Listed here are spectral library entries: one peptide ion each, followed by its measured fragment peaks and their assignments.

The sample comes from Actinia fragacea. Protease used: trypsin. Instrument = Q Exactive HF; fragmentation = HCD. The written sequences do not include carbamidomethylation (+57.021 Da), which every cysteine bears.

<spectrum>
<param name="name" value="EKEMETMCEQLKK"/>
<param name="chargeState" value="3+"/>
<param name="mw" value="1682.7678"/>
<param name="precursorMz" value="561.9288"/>
<mzs>101.071 102.055 104.053 110.071 113.071 120.080 129.065 129.102 130.049 130.086 133.042 136.075 141.065 143.117 147.076 147.112 157.060 157.096 157.133 159.091 161.073 167.080 175.118 179.047 185.091 185.127 186.086 187.070 187.107 189.068 197.127 201.122 203.065 205.117 210.107 212.102 213.086 215.138 217.080 222.122 228.133 229.117 230.076 233.094 240.096 240.133 242.148 242.185 244.128 244.165 245.075 258.143 260.086 261.088 261.154 272.123 275.206 286.138 290.079 323.169 341.180 342.110 343.159 351.164 357.175 358.206 369.175 388.290 403.212 418.136 428.248 445.238 456.242 468.732 500.214 516.347 531.218 538.257 552.266 555.923 574.770 592.307 629.255 637.320 645.390 706.347 712.289 730.301 756.401 794.381 805.421 821.372 831.355 882.388 918.380 922.444 935.415 936.441 1037.507 1038.496</mzs>
<intensities>12.9 23.4 37.8 24.3 40.8 10.2 9.4 100.0 5.2 23.6 20.9 26.5 4.7 7.6 7.1 36.1 5.0 5.4 11.5 4.8 27.0 6.4 9.1 6.3 10.0 17.3 6.3 4.6 8.8 13.6 4.9 4.7 5.5 4.6 10.5 10.2 7.2 5.8 4.6 6.8 5.2 4.8 7.8 11.3 7.9 20.4 5.8 5.9 6.9 10.2 5.8 5.5 6.8 7.4 6.3 14.5 11.2 8.0 4.8 5.3 7.5 5.1 9.8 7.1 23.5 38.8 8.5 4.9 5.5 12.7 11.8 21.4 12.3 4.7 6.7 5.1 6.5 5.4 7.4 6.8 4.7 9.5 5.2 6.4 9.7 11.1 6.4 8.1 6.9 10.8 28.6 14.3 4.9 4.8 8.8 7.9 26.8 13.0 9.3 5.0</intensities>
<label>"immonium Q" "a1" "immonium M" "" "" "" "" "y1-H2O" "" "y1-NH3" "immonium C(cam)" "" "" "" "" "y1" "" "" "" "" "" "" "" "" "b3-H2O²⁺" "" "" "" "" "" "" "" "" "" "" "" "" "" "" "" "" "" "" "" "" "b2-H2O" "" "" "" "" "" "b2" "" "" "" "" "y2" "" "" "" "" "" "" "" "" "" "b3-H2O" "y3" "y6²⁺" "internal-CEQ" "" "" "" "y7²⁺" "b4-H2O" "y4" "internal-CEQL" "" "" "p-H2O³⁺" "y9-H2O²⁺" "" "b5-H2O" "" "y5" "" "" "b6-H2O" "" "" "y6" "" "" "" "" "" "" "" "y8" ""</label>
</spectrum>
Certainty: 0.99

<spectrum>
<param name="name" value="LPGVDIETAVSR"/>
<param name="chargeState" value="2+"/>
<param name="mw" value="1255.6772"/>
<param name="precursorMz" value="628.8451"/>
<mzs>101.071 102.055 104.053 110.071 116.071 120.080 129.102 130.050 130.086 133.043 133.060 136.075 141.102 143.117 145.060 147.076 147.112 155.081 157.133 159.091 169.097 171.076 175.118 176.106 183.148 185.092 185.128 187.144 195.087 199.071 201.122 209.980 211.143 215.138 216.097 217.081 217.133 221.127 226.082 226.154 229.117 239.113 244.092 245.128 246.144 254.149 260.087 260.195 261.154 268.164 274.134 296.170 300.154 326.169 339.237 367.232 369.175 383.192 388.188 411.224 421.183 422.238 432.197 432.255 450.208 454.265 472.273 482.260 499.283 507.267 513.312 531.323 533.302 537.264 552.224 572.301 640.352 646.327 660.343 662.344 667.253 724.364 732.352 753.434 775.432 796.293 845.441 889.482 890.453 909.375 916.475 974.460 977.533 980.411 989.524 997.549 1002.573 1013.530 1046.543 1143.595</mzs>
<intensities>12.1 7.4 4.6 12.6 4.3 35.8 21.8 6.9 6.4 6.6 7.0 25.6 5.1 5.4 5.1 12.2 18.3 30.3 7.1 4.3 11.3 4.7 18.0 12.8 20.0 4.5 4.5 4.3 4.8 5.5 9.6 10.9 11.8 11.6 10.4 4.2 6.5 13.6 5.5 7.1 7.6 11.8 16.0 7.1 5.7 19.5 4.4 9.2 9.3 12.9 14.2 5.3 6.2 7.2 11.2 6.7 25.2 4.6 5.7 4.5 8.9 4.6 6.0 5.6 26.8 5.4 10.6 12.0 7.0 8.2 7.0 6.0 21.3 9.8 10.2 100.0 5.0 4.2 9.2 35.9 9.2 4.5 5.0 4.9 26.0 15.2 7.1 11.0 64.2 11.1 7.1 6.6 4.4 4.7 15.0 4.7 10.3 13.1 64.8 10.0</intensities>
<label>"" "immonium E" "" "" "" "" "" "" "" "" "" "" "" "" "" "" "" "" "" "" "" "" "y1" "" "a2" "" "" "" "" "" "" "" "b2" "" "" "" "" "" "" "" "" "" "" "" "" "internal-PGV" "" "" "" "b3" "" "" "" "" "a4" "b4" "internal-PGVD" "" "" "" "" "" "" "y4" "" "a5" "" "b5" "" "" "" "" "y5" "" "" "y11²⁺" "" "" "" "y6" "" "" "" "" "y7" "" "" "" "y8" "" "" "" "b10-H2O" "" "y9" "" "" "" "y10" "y11"</label>
</spectrum>
Certainty: 0.99

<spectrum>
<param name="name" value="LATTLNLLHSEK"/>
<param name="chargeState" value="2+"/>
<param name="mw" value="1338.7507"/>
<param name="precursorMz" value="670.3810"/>
<mzs>101.071 102.055 104.053 110.072 117.103 120.081 127.087 129.103 130.066 130.087 133.043 133.061 136.076 147.113 155.082 155.118 157.097 157.134 159.076 159.092 161.093 171.077 173.092 173.129 175.108 175.119 180.102 182.081 183.113 185.092 185.129 186.088 186.124 187.108 187.144 189.087 197.129 198.124 199.072 199.107 200.139 201.124 203.103 213.087 215.140 216.099 216.134 226.119 228.135 229.118 232.140 234.146 242.150 243.135 256.108 256.129 258.145 259.093 269.113 273.135 276.155 284.103 286.176 298.176 301.130 303.798 326.171 326.207 334.141 341.218 351.202 363.188 369.213 384.166 402.177 482.234 500.246 518.794 527.797 560.312 578.321 604.833 613.329 613.839 661.375 726.411 752.382 804.389 840.457 852.418 870.421 888.463 953.540 994.514 1047.494 1054.588 1111.550 1123.544 1155.634 1226.670</mzs>
<intensities>9.5 10.1 7.7 17.8 6.4 19.4 8.8 100.0 12.4 19.0 12.7 10.3 27.8 40.3 6.7 6.6 7.5 44.7 5.1 22.6 6.8 7.6 9.6 9.1 9.9 11.5 7.2 7.2 7.1 11.8 50.3 5.3 5.4 5.5 8.9 24.2 8.1 6.1 7.1 5.1 21.3 21.6 9.2 5.5 8.0 5.4 12.1 7.7 21.0 7.8 7.8 5.3 6.7 8.1 9.9 8.2 9.7 7.4 5.3 64.0 5.3 19.3 9.3 8.3 70.7 6.3 5.8 6.9 6.6 6.4 8.5 21.8 17.5 11.4 17.7 8.1 34.2 6.4 11.6 5.4 15.7 10.7 20.3 10.7 12.4 13.9 6.9 7.3 47.6 6.1 13.8 6.0 28.2 5.2 5.9 22.4 5.8 11.1 24.3 5.8</intensities>
<label>"" "immonium E" "" "immonium H" "" "" "" "y1-H2O" "" "y1-NH3" "" "" "" "y1" "" "" "" "a2" "" "" "" "" "" "" "" "" "" "" "" "" "b2" "" "" "" "" "" "" "" "" "" "" "" "" "" "" "" "" "" "" "" "" "" "" "" "" "" "y2-H2O" "" "" "" "y2" "" "b3" "" "" "" "" "" "" "internal-LNL" "" "y3" "b4-H2O" "" "" "y4-H2O" "y4" "y9-H2O²⁺" "y9²⁺" "" "y10²⁺" "y11-H2O²⁺" "y5" "y11²⁺" "p-H2O²⁺" "y6" "" "" "y7" "" "" "" "y8" "" "" "y9" "" "" "y10" "y11"</label>
</spectrum>
Certainty: 0.99

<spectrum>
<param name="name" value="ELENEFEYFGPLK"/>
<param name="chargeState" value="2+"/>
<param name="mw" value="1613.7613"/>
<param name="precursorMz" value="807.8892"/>
<mzs>101.071 102.055 120.081 129.066 129.103 130.086 136.076 147.113 148.061 153.102 155.082 157.134 159.092 171.113 171.149 175.119 183.150 185.128 187.072 197.129 199.072 199.108 200.139 201.106 201.123 204.134 210.147 211.144 215.139 217.081 225.123 226.082 226.118 227.102 228.134 229.119 231.098 242.150 243.134 244.093 245.077 271.140 272.172 277.119 284.124 286.139 288.083 303.789 304.162 314.172 326.171 340.187 344.182 351.202 354.167 355.124 357.249 373.134 391.181 401.166 402.210 414.271 468.210 471.240 542.281 547.323 561.338 570.280 597.250 599.301 600.303 615.256 642.356 655.366 676.316 724.403 730.322 775.383 776.781 785.913 798.904 853.443 896.438 903.502 931.397 959.502 965.479 989.506 1000.510 1111.540 1129.548 1144.610 1213.526 1231.548 1243.596 1310.662 1354.622 1356.618 1362.587 1372.645</mzs>
<intensities>13.5 41.6 36.5 9.0 46.9 8.0 40.3 27.2 8.0 7.3 11.6 8.4 16.8 10.7 6.8 13.2 14.8 6.8 8.3 46.4 13.5 10.0 11.0 12.4 28.3 9.0 29.2 7.5 100.0 9.9 27.3 14.2 10.1 21.8 11.4 31.6 26.3 6.6 32.8 33.5 9.5 8.9 7.3 11.9 6.6 7.9 13.0 8.9 48.6 14.2 12.8 14.4 7.0 9.6 8.5 10.9 37.7 12.8 8.3 8.7 6.9 68.5 8.7 7.5 8.0 19.9 41.0 8.2 22.3 8.9 10.8 8.2 20.7 7.1 10.0 47.6 8.1 10.4 16.9 39.0 24.4 50.0 12.3 8.1 12.5 14.4 6.6 6.6 82.7 7.1 19.9 7.1 11.6 22.5 29.2 17.9 9.4 8.1 14.8 29.2</intensities>
<label>"" "a1" "immonium F" "" "y1-H2O" "y1-NH3" "immonium Y" "y1" "" "" "internal-GP" "" "" "" "" "" "internal-PL-CO" "" "" "" "" "" "" "" "" "" "" "internal-PL" "a2" "" "b2-H2O" "internal-EN-H2O" "" "" "" "" "" "" "b2" "internal-EN" "" "" "" "internal-EF" "" "" "" "" "" "" "" "" "a3" "" "b3-H2O" "internal-ENE-H2O" "y3" "internal-ENE" "" "" "" "y4" "b4-H2O" "" "" "" "y5" "" "b5-H2O" "" "" "b5" "" "" "" "y6" "" "" "" "" "" "y7" "" "" "" "" "" "" "y8" "y9-H2O" "y9" "" "" "" "y10" "" "y11-H2O" "" "" "y11"</label>
</spectrum>
Certainty: 0.99

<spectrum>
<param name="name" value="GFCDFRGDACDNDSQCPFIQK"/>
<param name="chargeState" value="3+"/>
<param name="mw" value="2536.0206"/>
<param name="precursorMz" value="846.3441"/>
<mzs>101.072 104.053 110.072 115.087 116.071 120.081 129.066 129.103 130.086 133.043 143.082 147.113 161.092 171.077 175.119 177.103 187.145 189.087 197.128 205.098 211.324 212.103 215.139 216.098 217.134 230.077 240.134 242.114 242.150 244.093 244.166 245.129 257.161 258.108 258.145 260.124 275.172 276.065 300.155 329.146 365.128 388.255 405.159 486.270 489.248 498.183 505.134 516.192 518.243 535.325 546.325 547.327 611.267 629.276 632.377 651.798 652.298 673.820 695.816 768.393 775.380 783.319 792.406 817.932 818.425 822.312 903.437 920.470 925.473 955.369 974.497 976.469 977.473 1007.491 1017.595 1026.411 1047.519 1048.525 1094.525 1104.035 1122.519 1135.533 1144.594 1158.456 1166.964 1176.570 1178.577 1193.588 1291.662 1301.455 1302.587 1303.591 1304.621 1321.655 1345.636 1346.634 1434.734 1477.674 1530.517 1535.775</mzs>
<intensities>28.1 18.3 10.9 10.5 12.0 66.7 10.8 31.3 26.7 68.4 26.3 56.2 9.8 27.4 11.6 91.6 20.8 15.4 14.8 19.9 20.4 9.4 29.0 16.3 14.8 16.6 13.1 37.9 20.6 14.4 24.5 30.7 32.7 25.4 56.8 15.2 41.9 18.1 10.8 9.2 11.7 30.7 19.1 9.7 20.1 32.6 9.7 20.8 13.8 10.1 10.1 10.2 32.3 10.0 100.0 11.4 17.0 13.3 9.2 14.8 15.3 9.2 48.2 11.1 25.1 16.4 13.6 18.1 11.7 38.5 32.3 18.9 20.8 36.1 11.2 25.9 11.8 16.8 31.7 9.9 20.9 10.3 22.2 10.7 14.6 11.3 27.1 19.1 24.2 14.3 17.2 19.6 21.5 24.6 11.7 15.0 9.3 11.5 10.3 18.6</intensities>
<label>"immonium Q" "" "" "" "" "immonium F" "" "y1-H2O" "y1-NH3" "immonium C(cam)" "" "y1" "" "" "" "a2" "" "" "" "b2" "" "" "" "" "" "" "" "" "" "internal-GDA" "" "" "y2-H2O" "" "y2-NH3" "" "y2" "" "" "" "b3" "y3" "internal-CPF" "internal-PFIQ" "" "" "internal-CDND" "" "internal-CPFI" "y4" "" "" "" "" "y5" "" "" "" "" "" "y6-NH3" "b6" "y6" "" "" "" "y7-NH3" "y7" "" "b8" "" "" "" "y8" "" "b9" "" "" "" "" "y9" "" "" "y19-NH3²⁺" "y19²⁺" "" "" "" "" "b11" "" "" "" "" "" "" "" "" "b13" ""</label>
</spectrum>
Certainty: 0.90